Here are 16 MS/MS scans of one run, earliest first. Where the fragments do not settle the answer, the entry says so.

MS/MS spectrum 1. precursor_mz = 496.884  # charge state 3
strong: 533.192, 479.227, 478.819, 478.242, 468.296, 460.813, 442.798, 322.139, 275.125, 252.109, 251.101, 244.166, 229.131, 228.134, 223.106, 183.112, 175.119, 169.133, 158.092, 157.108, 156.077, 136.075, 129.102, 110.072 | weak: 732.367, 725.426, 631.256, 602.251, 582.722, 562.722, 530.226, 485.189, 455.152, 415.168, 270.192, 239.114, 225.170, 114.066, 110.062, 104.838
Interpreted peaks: 156.08 (y1) | 455.15 (y7^2+) | 533.19 (y9^2+) | 582.72 (y10^2+) | 631.26 (y11^2+) | 228.13 (b2) | 275.13 (y2-H2O) | 110.07 (imm. H)
Suggested sequence: LNPVGVPNDDHHH with a calcium ion in place of two protons (+37.947 Da) (unlocalised)
Match probability: 40%
Close rivals: n/a

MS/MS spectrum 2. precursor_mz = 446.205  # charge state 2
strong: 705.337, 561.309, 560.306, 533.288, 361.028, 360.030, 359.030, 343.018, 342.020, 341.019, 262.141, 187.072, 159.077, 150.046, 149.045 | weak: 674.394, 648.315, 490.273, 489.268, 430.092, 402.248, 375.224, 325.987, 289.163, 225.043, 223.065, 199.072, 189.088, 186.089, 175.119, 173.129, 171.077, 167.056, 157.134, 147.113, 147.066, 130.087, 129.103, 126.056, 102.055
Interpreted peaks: 175.12 (y1) | 289.16 (y2) | 402.25 (y3) | 533.29 (y4) | 648.32 (y5) | 705.34 (y6) | 187.07 (b2) | 159.08 (a2)
Suggested sequence: N[Deamidated]AGDMINR
Match probability: 98%
Close rivals: n/a
Modified residues: deamidation on N1
Source protein: ATP synthase subunit gamma, mitochondrial (ATP3, P38077)
Taxon: Saccharomyces cerevisiae

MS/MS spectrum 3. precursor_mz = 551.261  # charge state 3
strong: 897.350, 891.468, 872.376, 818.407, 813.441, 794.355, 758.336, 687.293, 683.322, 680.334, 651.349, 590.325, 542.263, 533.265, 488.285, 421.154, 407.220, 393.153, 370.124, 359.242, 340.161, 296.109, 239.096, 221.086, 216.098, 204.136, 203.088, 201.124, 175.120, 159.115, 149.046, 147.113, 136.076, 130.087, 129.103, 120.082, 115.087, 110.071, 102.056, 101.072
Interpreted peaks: 175.12 (y1) | 359.24 (y3) | 488.29 (y4) | 651.35 (y5) | 687.29 (b6) | 758.34 (b7) | 872.38 (b8) | 101.07 (imm. Q) | 102.06 (imm. E) | 136.08 (imm. Y)
Suggested sequence: KQEEGN[Deamidated]ANEYEALR
Match probability: 90%
Close rivals: KQ[Deamidated]EEGNANEYEALR (10%)
The peaks do not settle the modification site.
Modified residues: deamidation on N6
Source protein: Methyltransferase OMS1, mitochondrial (OMS1, Q06668)
Taxon: Saccharomyces cerevisiae

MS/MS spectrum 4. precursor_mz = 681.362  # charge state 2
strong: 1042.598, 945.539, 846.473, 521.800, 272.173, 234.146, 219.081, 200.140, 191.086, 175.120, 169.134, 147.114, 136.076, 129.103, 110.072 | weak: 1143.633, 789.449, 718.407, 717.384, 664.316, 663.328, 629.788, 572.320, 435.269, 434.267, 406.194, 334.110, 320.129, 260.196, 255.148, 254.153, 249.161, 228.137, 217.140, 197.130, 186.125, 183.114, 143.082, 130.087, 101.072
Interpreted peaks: 147.11 (y1) | 260.20 (y2) | 718.41 (y7) | 789.45 (y8) | 846.47 (y9) | 945.54 (y10) | 1042.60 (y11) | 521.80 (y11^2+) | 1143.63 (y12) | 572.32 (y12^2+) | 219.08 (b2) | 320.13 (b3) | 129.10 (y1-H2O) | 130.09 (y1-NH3) | 191.09 (a2) | 228.14 (int(VGA)) | 254.15 (int(PVG))
Suggested sequence: SMTPVGATNVGSIK
Match probability: 99%
Close rivals: n/a
Modified residues: none
Source protein: Phosphatidylserine decarboxylase proenzyme 1, mitochondrial (PSD1, P39006)
Taxon: Saccharomyces cerevisiae

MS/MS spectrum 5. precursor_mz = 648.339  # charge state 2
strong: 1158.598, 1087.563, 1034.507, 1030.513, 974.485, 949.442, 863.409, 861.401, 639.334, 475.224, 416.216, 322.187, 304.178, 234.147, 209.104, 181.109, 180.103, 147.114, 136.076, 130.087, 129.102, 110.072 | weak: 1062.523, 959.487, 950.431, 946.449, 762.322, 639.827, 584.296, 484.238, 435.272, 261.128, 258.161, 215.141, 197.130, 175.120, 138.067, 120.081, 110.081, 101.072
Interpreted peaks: 147.11 (y1) | 234.15 (y2) | 484.24 (y4) | 762.32 (y6) | 861.40 (y7) | 974.49 (y8) | 1087.56 (y9) | 1158.60 (y10) | 209.10 (b2) | 322.19 (b3) | 435.27 (b4) | 949.44 (b8) | 475.22 (b8^2+) | 1062.52 (b9) | 129.10 (y1-H2O) | 130.09 (y1-NH3) | 304.18 (b3-H2O) | 181.11 (a2) | 639.33 (precursor-H2O^2+) | 639.83 (precursor-NH3^2+) | 110.07 (imm. H) | 136.08 (imm. Y)
Suggested sequence: HALIVYDDLSK plus a sodium ion in place of a proton (+21.982 Da), site not determined
Match probability: 90%
Close rivals: n/a
Source protein: ATP synthase subunit alpha, mitochondrial (ATP1, P07251)
Taxon: Saccharomyces cerevisiae

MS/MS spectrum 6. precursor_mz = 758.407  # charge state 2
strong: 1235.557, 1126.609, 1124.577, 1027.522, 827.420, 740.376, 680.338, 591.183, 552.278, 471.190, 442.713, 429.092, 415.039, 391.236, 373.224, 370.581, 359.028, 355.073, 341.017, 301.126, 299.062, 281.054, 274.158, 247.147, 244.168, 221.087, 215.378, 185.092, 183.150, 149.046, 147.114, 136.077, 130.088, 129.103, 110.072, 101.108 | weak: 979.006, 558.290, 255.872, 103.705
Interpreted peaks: 147.11 (y1) | 552.28 (y4) | 680.34 (y5) | 827.42 (y6) | 1027.52 (y8) | 1124.58 (y9) | 391.24 (b3) | 129.10 (y1-H2O) | 130.09 (y1-NH3) | 274.16 (b2-H2O) | 373.22 (b3-H2O) | 558.29 (b5-NH3) | 101.11 (a1) | 136.08 (imm. Y)
Suggested sequence: KYVPSIFQQNYK with an M+1 precursor
Match probability: 99%
Close rivals: n/a
Modified residues: none
Source protein: Altered inheritance of mitochondria protein 11 (AIM11, P87275)
Taxon: Saccharomyces cerevisiae

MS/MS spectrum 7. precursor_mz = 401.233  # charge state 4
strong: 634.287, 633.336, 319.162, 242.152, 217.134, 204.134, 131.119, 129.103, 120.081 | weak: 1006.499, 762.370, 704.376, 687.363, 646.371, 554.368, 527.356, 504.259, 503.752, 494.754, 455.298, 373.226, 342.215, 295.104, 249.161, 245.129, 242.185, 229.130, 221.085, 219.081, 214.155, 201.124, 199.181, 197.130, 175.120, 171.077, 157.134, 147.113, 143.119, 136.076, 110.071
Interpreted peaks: 147.11 (y1) | 204.13 (y2) | 319.16 (y3) | 634.29 (y5) | 762.37 (y6) | 1006.50 (y8) | 503.75 (y8^2+) | 242.15 (b2) | 129.10 (y1-H2O) | 494.75 (y8-H2O^2+) | 214.16 (a2) | 373.23 (int(KPF)) | 120.08 (imm. F) | 504.26 (y8^2+ M+1)
Suggested sequence: LQLLKPFKPW[Dioxidation]DGK
Match probability: 90%
Close rivals: n/a
Modified residues: dioxidation on W10
Source protein: Aconitate hydratase, mitochondrial (ACO1, P19414)
Taxon: Saccharomyces cerevisiae

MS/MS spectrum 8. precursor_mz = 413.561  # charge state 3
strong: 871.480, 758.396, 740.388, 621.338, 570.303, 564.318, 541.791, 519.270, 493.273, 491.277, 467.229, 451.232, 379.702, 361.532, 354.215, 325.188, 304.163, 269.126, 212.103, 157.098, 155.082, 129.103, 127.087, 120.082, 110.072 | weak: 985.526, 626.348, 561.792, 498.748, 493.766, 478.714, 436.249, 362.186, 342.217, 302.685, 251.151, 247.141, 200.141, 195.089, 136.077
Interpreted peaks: 304.16 (y2) | 451.23 (y3) | 564.32 (y4) | 120.08 (imm. F)
Suggested sequence: LVAFENIFER with an M+1 precursor
Match probability: 25%
Close rivals: YKEVSLEN[Deamidated]KK (5%)
The fragments do not clearly separate these candidates.

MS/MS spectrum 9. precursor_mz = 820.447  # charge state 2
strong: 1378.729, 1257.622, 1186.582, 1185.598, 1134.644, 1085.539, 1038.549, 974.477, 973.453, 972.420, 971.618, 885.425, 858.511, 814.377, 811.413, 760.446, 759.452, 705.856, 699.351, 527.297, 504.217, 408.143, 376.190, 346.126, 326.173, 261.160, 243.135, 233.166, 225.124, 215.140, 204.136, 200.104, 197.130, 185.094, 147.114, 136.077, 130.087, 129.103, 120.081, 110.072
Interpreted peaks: 147.11 (y1) | 858.51 (y8) | 1378.73 (y12) | 261.16 (b2) | 376.19 (b3) | 129.10 (y1-H2O) | 130.09 (y1-NH3) | 233.17 (a2) | 408.14 (int(DEY)) | 120.08 (imm. F) | 136.08 (imm. Y)
Suggested sequence: FLDEYIVGQEIGKK with an M+1 precursor
Match probability: 90%
Close rivals: n/a
Modified residues: none
Source protein: ATP-dependent clpX-like chaperone, mitochondrial (MCX1, P38323)
Taxon: Saccharomyces cerevisiae

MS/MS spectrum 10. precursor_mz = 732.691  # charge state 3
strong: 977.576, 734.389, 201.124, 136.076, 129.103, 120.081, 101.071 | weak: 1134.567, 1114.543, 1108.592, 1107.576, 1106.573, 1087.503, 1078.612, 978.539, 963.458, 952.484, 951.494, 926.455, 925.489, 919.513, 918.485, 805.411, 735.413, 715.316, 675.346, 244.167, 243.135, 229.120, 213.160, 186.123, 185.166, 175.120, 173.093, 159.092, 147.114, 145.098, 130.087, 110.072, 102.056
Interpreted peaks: 147.11 (y1) | 244.17 (y2) | 735.41 (y6) | 951.49 (y8) | 129.10 (y1-H2O) | 130.09 (y1-NH3) | 102.06 (imm. E) | 136.08 (imm. Y) | 159.09 (imm. W)
Suggested sequence: KNVLWDENNMSEYLTNPK with an M+1 precursor
Match probability: 60%
Close rivals: n/a

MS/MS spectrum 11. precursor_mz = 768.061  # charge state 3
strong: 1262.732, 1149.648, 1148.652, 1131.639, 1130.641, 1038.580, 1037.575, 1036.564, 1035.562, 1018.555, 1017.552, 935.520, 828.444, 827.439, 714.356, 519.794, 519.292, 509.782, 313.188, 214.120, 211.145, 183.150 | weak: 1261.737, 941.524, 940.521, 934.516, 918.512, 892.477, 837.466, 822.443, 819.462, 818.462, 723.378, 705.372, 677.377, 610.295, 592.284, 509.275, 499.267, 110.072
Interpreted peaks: no assignments
Suggested sequence: not identified

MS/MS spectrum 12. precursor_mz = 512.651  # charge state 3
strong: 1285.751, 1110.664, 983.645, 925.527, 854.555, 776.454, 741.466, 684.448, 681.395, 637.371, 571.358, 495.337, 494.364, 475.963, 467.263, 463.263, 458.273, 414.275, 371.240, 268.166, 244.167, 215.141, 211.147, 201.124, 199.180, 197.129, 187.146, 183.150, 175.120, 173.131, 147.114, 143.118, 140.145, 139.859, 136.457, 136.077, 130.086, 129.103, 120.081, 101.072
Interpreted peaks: 175.12 (y1) | 371.24 (y3) | 458.27 (y4) | 571.36 (y5) | 684.45 (y6) | 741.47 (y7) | 854.56 (y8) | 1110.66 (y11) | 215.14 (b2) | 681.40 (b7) | 197.13 (b2-H2O) | 187.15 (a2) | 173.13 (int(IS-CO)) | 183.15 (int(PI-CO)) | 201.12 (int(IS)) | 211.15 (int(PI)) | 268.17 (int(PIG)) | 467.26 (int(PIGAQ)) | 101.07 (imm. Q)
Suggested sequence: LTPIGAQLGIISPVR with an M+1 precursor
Match probability: 99%
Close rivals: n/a
Modified residues: none
Source protein: Mitochondrial translation optimization protein 1 (MTO1, P53070)
Taxon: Saccharomyces cerevisiae

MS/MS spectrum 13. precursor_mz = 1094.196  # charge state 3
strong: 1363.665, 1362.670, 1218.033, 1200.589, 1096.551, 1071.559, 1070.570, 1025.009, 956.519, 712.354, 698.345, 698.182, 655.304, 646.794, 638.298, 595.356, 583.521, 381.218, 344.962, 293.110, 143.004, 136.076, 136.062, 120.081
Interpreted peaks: 381.22 (y3) | 595.36 (y5) | 956.52 (y8) | 1070.57 (y9) | 1362.67 (y11) | 655.30 (b12^2+) | 646.79 (b12-NH3^2+) | 120.08 (imm. F) | 136.08 (imm. Y)
Suggested sequence: LPGKPEDNQDTNIFYSVYENN[Deamidated]FVTIAYK
Match probability: 50%
Close rivals: LPGKPEDNQDTNIFYSVYEN[Deamidated]NFVTIAYK (5%)
The peaks do not settle the modification site.

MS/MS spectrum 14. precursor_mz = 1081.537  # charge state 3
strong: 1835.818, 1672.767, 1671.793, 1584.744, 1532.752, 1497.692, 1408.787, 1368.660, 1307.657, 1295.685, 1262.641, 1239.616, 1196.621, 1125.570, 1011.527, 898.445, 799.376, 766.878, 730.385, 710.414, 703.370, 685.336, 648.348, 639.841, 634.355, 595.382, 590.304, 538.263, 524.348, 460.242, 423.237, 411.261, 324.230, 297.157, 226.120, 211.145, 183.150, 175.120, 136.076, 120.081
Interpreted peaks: 175.12 (y1) | 423.24 (y3) | 538.26 (y4) | 685.34 (y5) | 799.38 (y6) | 898.45 (y7) | 1011.53 (y8) | 1125.57 (y9) | 1239.62 (y10) | 1368.66 (y11) | 1497.69 (y12) | 1584.74 (y13) | 1671.79 (y14) | 211.15 (b2) | 324.23 (b3) | 411.26 (b4) | 524.35 (b5) | 595.38 (b6) | 710.41 (b7) | 1196.62 (b11) | 1295.69 (b12) | 648.35 (b12^2+) | 1408.79 (b13) | 590.30 (b11-NH3^2+) | 639.84 (b12-NH3^2+) | 183.15 (a2) | 120.08 (imm. F) | 136.08 (imm. Y)
Suggested sequence: LPLSLADKENN[Deamidated]VIYSSEENNLVNFDTFR
Match probability: 45%
Close rivals: LPLSLADKEN[Deamidated]NVIYSSEENNLVNFDTFR (45%)
The peaks do not settle the modification site.
Source protein: Glycerol-3-phosphate dehydrogenase, mitochondrial (GUT2, P32191)
Taxon: Saccharomyces cerevisiae

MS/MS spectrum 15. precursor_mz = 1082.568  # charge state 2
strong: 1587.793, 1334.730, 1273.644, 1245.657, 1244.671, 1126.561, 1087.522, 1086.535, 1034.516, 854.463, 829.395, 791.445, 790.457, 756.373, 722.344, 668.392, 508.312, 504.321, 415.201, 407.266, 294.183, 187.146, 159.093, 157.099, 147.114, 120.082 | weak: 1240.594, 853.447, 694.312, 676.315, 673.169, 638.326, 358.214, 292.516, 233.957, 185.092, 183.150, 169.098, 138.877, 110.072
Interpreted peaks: 147.11 (y1) | 294.18 (y2) | 407.27 (y3) | 508.31 (y4) | 1334.73 (y12) | 829.40 (b7) | 1086.54 (b10) | 722.34 (b13^2+) | 110.07 (imm. H) | 120.08 (imm. F) | 159.09 (imm. W)
Suggested sequence: IGEQTHYTGVWNGLVTIFK with an M+1 precursor
Match probability: 75%
Close rivals: IGEQTHYTGVWN[Deamidated]GLVTIFK (10%)
The extra dalton could be deamidation or an isotope peak.
Source protein: Mitochondrial oxaloacetate transport protein (OAC1, P32332)
Taxon: Saccharomyces cerevisiae

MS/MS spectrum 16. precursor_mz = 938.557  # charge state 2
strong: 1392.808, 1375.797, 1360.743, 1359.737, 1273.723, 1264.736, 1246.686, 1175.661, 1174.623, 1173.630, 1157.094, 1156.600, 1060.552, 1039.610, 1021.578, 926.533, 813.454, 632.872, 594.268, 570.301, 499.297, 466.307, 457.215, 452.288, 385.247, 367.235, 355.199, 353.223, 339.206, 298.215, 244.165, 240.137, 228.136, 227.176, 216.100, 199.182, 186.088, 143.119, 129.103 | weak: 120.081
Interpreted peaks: 244.17 (y2) | 813.45 (y7) | 926.53 (y8) | 1039.61 (y9) | 1264.74 (y11) | 632.87 (y11^2+) | 1392.81 (y12) | 227.18 (b2) | 298.22 (b3) | 385.25 (b4) | 129.10 (y1-H2O) | 355.20 (y3-H2O) | 367.24 (b4-H2O) | 466.31 (b5-H2O) | 1273.72 (b12-H2O) | 199.18 (a2) | 228.14 (int(VQ)) | 339.21 (int(PQL)) | 452.29 (int(PQLL)) | 570.30 (int(PMLVE))
Suggested sequence: LIASVQPQLLPMLVEPK
Match probability: 99%
Close rivals: n/a
Modified residues: none
Source protein: DNA-directed RNA polymerase, mitochondrial (RPO41, P13433)
Taxon: Saccharomyces cerevisiae

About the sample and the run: Source species: Saccharomyces cerevisiae. Percoll-gradient purified mitochondria from YPGlyA-grown cells, guanidine lysis, acetone precipitation, tryptic digestion; Evosep One with Orbitrap Exploris 480, DDA positive mode; searches include phosphoadenosine (HKSTY) and phosphorylation variable modifications. Conditions of this sample: material: mitochondria; genotype: wild type; method: Orbitrap Exploris 480, DDA positive mode. The protease used was trypsin. Fragmented by HCD.